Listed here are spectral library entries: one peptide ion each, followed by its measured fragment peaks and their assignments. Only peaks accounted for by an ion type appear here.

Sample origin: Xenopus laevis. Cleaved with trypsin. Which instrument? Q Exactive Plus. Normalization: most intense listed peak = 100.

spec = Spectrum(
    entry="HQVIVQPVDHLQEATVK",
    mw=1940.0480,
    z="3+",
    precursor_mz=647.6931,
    mass=np.array([147.112,185.164,200.139,213.160,228.134,246.181,249.098,266.125,312.155,341.217,347.184,365.193,463.259,478.275,577.342,618.832,674.344,675.360,705.402,788.453,788.935,797.914,839.437,925.508,1040.540,1218.648,1236.662]),
    ab=np.array([48,16,17,14,38,15,54,100,13,16,15,64,36,48,43,71,17,17,75,21,14,17,17,17,21,14,72]),
    ann=["y1","VI-CO internal","QV-CO internal","VI internal","QV internal","y2","b2-NH3","b2","PVD internal","QVI internal","b3-H2O","b3","y8^2","b4","b5","y11^2","y12-NH3^2","y6","b6","y7","y14^2","b14^2","b15-H2O^2","y8","y9","y11-H2O","y11"]
)
Est. probability: 99%